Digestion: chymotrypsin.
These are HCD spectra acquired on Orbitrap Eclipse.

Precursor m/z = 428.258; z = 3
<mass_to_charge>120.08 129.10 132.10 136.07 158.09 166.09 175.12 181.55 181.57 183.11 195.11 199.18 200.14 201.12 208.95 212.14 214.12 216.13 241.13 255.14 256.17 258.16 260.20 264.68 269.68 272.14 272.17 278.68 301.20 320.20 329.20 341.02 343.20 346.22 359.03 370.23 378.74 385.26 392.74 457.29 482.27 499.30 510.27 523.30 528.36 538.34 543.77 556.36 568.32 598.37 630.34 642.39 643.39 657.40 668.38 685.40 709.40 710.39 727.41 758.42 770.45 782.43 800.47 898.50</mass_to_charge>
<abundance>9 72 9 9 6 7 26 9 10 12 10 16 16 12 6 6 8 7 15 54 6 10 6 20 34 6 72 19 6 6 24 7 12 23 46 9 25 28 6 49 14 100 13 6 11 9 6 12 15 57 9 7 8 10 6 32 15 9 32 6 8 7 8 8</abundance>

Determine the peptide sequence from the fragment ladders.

Converting the precursor at m/z 428.258 (3+) to neutral mass gives 1281.752 Da.

The y-ion series, read from the C-terminus, with a start of 19.018 (water plus a proton):
y1 175.12: +156.10 = R
y2 272.17: +97.05 = P
y3 385.26: +113.09 = L/I
y4 499.30: +114.04 = N
y5 598.37: +99.07 = V
y6 727.41: +129.04 = E
Delta mass, final y ion to intact peptide (MH+): 555.35 = residues not identified by this step

Reading the b ions from the N-terminus, with a proton (1.007) as the start:
b2 258.16: +257.15 = a gap, perhaps E + K, or R + T
b4 457.29: +199.13 = a gap, perhaps A + K
b5 556.36: +99.07 = V
b6 685.40: +129.04 = E
b8 898.50: +213.10 = a gap, perhaps N + V
How far from the last b ion to MH+ minus water? 366.25 = residues not identified by this step

Sequence with mass gaps: (257.15 Da)(199.13 Da)VEVNLPR. Mass does not tell L from I, so L stands for either.

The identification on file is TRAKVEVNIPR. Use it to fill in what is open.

TR accounts for the 257.15 gap (calc. 257.149).
AK accounts for the 199.13 gap (calc. 199.132).
The peptide's calculated mass is 1281.752 Da.

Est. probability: 99%
Identified fragments: 499.30 -> y4; 272.17 -> y2; 598.37 -> y5; 255.14 -> y2-NH3; 457.29 -> b4; 269.68 -> b5-H2O 2+; 727.41 -> y6; 685.40 -> b6; 385.26 -> y3; 175.12 -> y1; 278.68 -> b5 2+; 200.14 -> int(AK); 241.13 -> b2-NH3; 709.40 -> y6-H2O; 482.27 -> y4-NH3; 556.36 -> b5; 343.20 -> b6 2+; 528.36 -> a5; 258.16 -> b2; 538.34 -> b5-H2O; 898.50 -> b8; 214.12 -> int(VN); 301.20 -> a3; 158.09 -> y1-NH3; 392.74 -> b7 2+